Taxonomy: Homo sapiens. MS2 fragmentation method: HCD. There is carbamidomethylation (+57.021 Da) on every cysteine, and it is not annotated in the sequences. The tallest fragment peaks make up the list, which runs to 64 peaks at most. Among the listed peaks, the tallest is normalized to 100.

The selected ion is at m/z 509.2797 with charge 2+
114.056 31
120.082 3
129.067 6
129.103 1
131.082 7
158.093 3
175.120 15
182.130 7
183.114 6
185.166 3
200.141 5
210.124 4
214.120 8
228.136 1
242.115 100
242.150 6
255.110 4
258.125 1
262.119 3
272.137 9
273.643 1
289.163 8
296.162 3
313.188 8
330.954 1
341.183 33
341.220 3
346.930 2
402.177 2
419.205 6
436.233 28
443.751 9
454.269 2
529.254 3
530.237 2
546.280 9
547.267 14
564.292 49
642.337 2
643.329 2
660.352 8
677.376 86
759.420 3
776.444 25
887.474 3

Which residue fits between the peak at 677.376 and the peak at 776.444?
The match is valine (V): gap 99.068, residue mass 99.068.

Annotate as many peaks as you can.
| m/z | ion |
|---|---|
| 175.120 | y1 |
| 289.163 | y2 |
| 436.233 | y3 |
| 564.292 | y4 |
| 677.376 | y5 |
| 776.444 | y6 |
| 114.056 | b1 |
| 242.115 | b2 |
| 341.183 | b3 |
| 454.269 | b4 |
| 158.093 | y1-17 |
| 272.137 | y2-17 |
| 419.205 | y3-17 |
| 546.280 | y4-18 |
| 547.267 | y4-17 |
| 660.352 | y5-17 |
| 759.420 | y6-17 |
| 887.474 | y7-17 |
| 214.120 | a2 |
| 313.188 | a3 |
| 200.141 | internal QV-28 |
| 228.136 | internal QV |
| 242.150 | internal LQ |
| 262.119 | internal FN |
| 341.220 | internal QVL |
| 120.082 | immonium F |

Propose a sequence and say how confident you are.
[Acetyl]-AQVLQFNR [99%]

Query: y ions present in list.
y1, y2, y3, y4, y5 and y6.

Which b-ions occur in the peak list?
b1, b2, b3 and b4.

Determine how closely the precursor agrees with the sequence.
We calculate m/z 509.2774, so the error is +4.4 ppm.

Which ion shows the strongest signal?
Identity of m/z 242.115: b2 - the first 2 residues (AQ), charge 1+.